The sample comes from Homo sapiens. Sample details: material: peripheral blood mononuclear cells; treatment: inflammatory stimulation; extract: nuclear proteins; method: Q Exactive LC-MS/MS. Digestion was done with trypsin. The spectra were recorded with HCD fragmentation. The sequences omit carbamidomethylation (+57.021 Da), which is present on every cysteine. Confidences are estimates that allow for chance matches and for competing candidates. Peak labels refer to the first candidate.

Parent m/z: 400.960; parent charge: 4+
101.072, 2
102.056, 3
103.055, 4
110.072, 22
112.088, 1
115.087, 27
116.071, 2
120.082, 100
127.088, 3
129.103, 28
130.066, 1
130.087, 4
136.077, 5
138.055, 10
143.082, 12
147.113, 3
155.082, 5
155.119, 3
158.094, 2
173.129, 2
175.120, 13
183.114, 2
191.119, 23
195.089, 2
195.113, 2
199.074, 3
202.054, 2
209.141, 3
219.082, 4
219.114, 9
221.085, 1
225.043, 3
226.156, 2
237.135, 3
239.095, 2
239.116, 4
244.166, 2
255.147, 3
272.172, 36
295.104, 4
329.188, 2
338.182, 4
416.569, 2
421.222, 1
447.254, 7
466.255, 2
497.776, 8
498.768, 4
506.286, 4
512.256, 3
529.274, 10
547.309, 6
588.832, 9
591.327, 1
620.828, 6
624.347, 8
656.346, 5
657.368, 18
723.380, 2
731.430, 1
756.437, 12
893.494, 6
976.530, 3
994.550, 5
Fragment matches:
101.072  Imm-Q
102.056  Imm-E
110.072  Imm-H
112.088  Imm-R-NH3
115.087  a(2)
120.082  Imm-F
143.082  b(2)
158.094  y(1)-NH3
175.120  y(1)
191.119  int AF-CO
209.141  int HV-CO
219.082  int AM(ox)
219.114  int AF
237.135  int HV
239.116  int TH
255.147  y(2)-NH3
272.172  y(2)
329.188  y(5) 2+
338.182  int VTH
447.254  y(7) 2+
497.776  y(8) 2+
529.274  y(4)
547.309  y(9) 2+
588.832  y(10)-CH4SO 2+
620.828  y(10) 2+
624.347  y(11)-CH4SO 2+
656.346  y(11) 2+
657.368  y(5)
756.437  y(6)
893.494  y(7)
976.530  y(8)-H2O
994.550  y(8)
Call: AAFAM(ox)VTHVKQEPR
How sure: 90%
Alternative assignments: nothing close
Calculated monoisotopic mass: 1599.8191 Da
Matched intensity: 77%
Bond coverage: 11 of 13
Source protein: Transformation/transcription domain-associated protein (TRRAP, Q9Y4A5)
Location: 2534-2547
Protein's organism: Homo sapiens
Observed mass: 1599.811 Da
Order not fixed by the main ion series: Q11-E12